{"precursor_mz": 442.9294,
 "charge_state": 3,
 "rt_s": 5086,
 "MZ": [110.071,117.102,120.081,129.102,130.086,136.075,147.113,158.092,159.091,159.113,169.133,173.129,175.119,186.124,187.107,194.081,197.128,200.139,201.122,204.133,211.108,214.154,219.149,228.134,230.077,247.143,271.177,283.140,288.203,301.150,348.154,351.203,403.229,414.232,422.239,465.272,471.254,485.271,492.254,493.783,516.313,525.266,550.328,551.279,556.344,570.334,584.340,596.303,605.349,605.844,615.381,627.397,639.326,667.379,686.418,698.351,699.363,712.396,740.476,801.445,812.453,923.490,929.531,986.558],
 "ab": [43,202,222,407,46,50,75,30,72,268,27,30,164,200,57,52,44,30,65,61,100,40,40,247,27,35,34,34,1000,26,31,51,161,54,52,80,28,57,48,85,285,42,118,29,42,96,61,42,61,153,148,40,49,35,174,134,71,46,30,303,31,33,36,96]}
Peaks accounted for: 175.119 (y1 +R), 288.203 (y2 +L), 403.229 (y3 +D), 516.313 (y4 +L), 615.381 (y5 +V), 686.418 (y6 +A), 801.445 (y7 +D), 929.531 (y8 +K), 465.272 (y8^2+), 986.558 (y9 +G), 493.783 (y9^2+), 550.328 (y10^2+ +L), 228.134 (b2 +VQ), 712.396 (b7), 158.092 (y1-NH3), 271.177 (y2-NH3), 485.271 (y9-NH3^2+), 605.349 (y11-H2O^2+), 605.844 (y11-NH3^2+), 211.108 (b2-NH3), 200.139 (a2), 186.124 (int. GK), 301.150 (int. GKD), 414.232 (int. LGKD)
Call: VQLGKDAVLDLR (confidence 0.99)
Modifications: none | Molecular formula: C58H103N17O18 | Theoretical neutral mass: 1325.7667 Da | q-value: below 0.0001 | Measured neutral mass: 1325.766 Da | Order not shown by the fragments: V1-Q2

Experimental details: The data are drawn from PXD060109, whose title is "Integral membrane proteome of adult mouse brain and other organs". Sample species: Mus musculus. Recorded for this sample: genotype: wild type; material: spleen; extract: integral membrane fraction (carbonate-extracted); time: adult. Cleavage enzyme: trypsin.